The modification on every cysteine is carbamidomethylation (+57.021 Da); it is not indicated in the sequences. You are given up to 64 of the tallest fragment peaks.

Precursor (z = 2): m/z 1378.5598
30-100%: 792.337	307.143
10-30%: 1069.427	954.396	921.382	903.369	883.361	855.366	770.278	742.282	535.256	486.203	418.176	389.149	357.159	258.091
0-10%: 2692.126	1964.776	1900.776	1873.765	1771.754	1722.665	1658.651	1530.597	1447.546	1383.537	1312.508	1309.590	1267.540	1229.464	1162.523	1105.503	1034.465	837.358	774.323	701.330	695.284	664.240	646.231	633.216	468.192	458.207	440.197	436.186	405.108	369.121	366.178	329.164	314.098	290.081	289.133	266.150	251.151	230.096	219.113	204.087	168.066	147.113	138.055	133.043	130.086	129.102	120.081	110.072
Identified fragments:
ion	m/z
y1+	147.113
y2+	307.143
y3+	436.186
y4+	535.256
y5+	695.284
y6+	792.337
y7+	921.382
y8+	1034.465
y9+	1105.503
y10+	1162.523
y11+	1309.590
y16+	1873.765
b3+	405.108
b5+	633.216
b6+	770.278
b7+	883.361
b8+	954.396
b9+	1069.427
b10+	1229.464
b15+	1722.665
b17+	1964.776
y1-H2O+	129.102
y1-NH3+	130.086
y2-H2O+	289.133
y3-H2O+	418.176
y6-H2O+	774.323
y7-H2O+	903.369
b12-CH4SO+	1383.537
b13-CH4SO+	1530.597
b15-CH4SO+	1658.651
b17-CH4SO+	1900.776
a6+	742.282
a7+	855.366
int(AF)	219.113
int(PC-CO)	230.096
int(HL)	251.151
int(PC)	258.091
int(EC)	290.081
int(PCV)	357.159
int(LDH)	366.178
int(CLD)	389.149
int(EPCV)	486.203
int(PCVEC)	646.231
imm. H	110.072
imm. F	120.081
imm. C(cam)	133.043
ID: DECLDHLADCM[Oxidation]AFGALEPCVECK, confident
Monoisotopic mass: 2755.1056 Da | Error: -0.2 ppm | Cleavages seen: 18 of 22 | Stretches of unproven order: D1-C3, L4-D5, M11-A12

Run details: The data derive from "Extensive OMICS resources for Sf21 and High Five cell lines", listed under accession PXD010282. Organisms in this study: Spodoptera frugiperda and Trichoplusia ni. Sample details: strain: Sf21; material: cells; extract: tryptic peptides, high pH reversed-phase prefractionated; method: MaxQuant Andromeda peak list, HCD FTMS. The proteins were cleaved with trypsin. The software merged each recognised isotope cluster into one peak at charge 1.